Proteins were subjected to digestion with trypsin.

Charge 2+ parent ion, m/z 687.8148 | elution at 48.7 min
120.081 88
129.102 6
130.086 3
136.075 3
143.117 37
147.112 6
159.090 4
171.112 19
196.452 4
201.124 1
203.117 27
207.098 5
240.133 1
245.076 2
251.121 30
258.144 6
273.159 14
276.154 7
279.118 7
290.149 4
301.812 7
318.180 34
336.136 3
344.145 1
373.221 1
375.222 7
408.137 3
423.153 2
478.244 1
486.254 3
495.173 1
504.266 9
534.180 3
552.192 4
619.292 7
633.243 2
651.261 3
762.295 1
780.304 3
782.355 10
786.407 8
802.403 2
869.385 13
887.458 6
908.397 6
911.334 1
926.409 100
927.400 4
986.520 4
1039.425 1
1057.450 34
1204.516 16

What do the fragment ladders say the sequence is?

The precursor m/z of 687.8148 at charge 2+ translates to a neutral mass of 1373.615 Da.

Reading the y ions from the C-terminus, with water plus a proton (19.018) as the start:
y1 147.112: +128.094 = K
y2 276.154: +129.042 = E
y3 375.222: +99.068 = V
y4 504.266: +129.044 = E
y5 619.292: +115.026 = D
y6 782.355: +163.063 = Y
y7 869.385: +87.030 = S
y8 926.409: +57.024 = G
y9 1057.450: +131.041 = M
y10 1204.516: +147.066 = F
Subtract the last y ion from the whole peptide (MH+): 170.11 = perhaps A + V, or G + L/I (order unknown)

Reading from the N-terminal end, the b series starts at a proton (1.007):
b2 171.112: +170.105 = perhaps A + V, or G + L/I (order unknown)
b3 318.180: +147.068 = F

That gives <170.105>FMGSYDEVEK; these steps do not settle the rest.

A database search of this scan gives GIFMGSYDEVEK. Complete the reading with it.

170.105 = GI (calculated 170.106)
The peptide's calculated mass is 1373.617 Da.

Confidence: secure, 99%
Assignments: F immonium 120.081 | y1-H2O 129.102 | y1-NH3 130.086 | Y immonium 136.075 | a2 143.117 | y1 147.112 | b2 171.112 | internal-DE 245.076 | internal-FM-CO 251.121 | y2-H2O 258.144 | y2 276.154 | internal-FM 279.118 | b3 318.180 | internal-FMG 336.136 | internal-DEV 344.145 | y3 375.222 | internal-YDE 408.137 | internal-GSYD 423.153 | y4-H2O 486.254 | internal-SYDE 495.173 | y4 504.266 | y5 619.292 | y6 782.355 | y7 869.385 | y8-H2O 908.397 | y8 926.409 | y9 1057.450 | y10 1204.516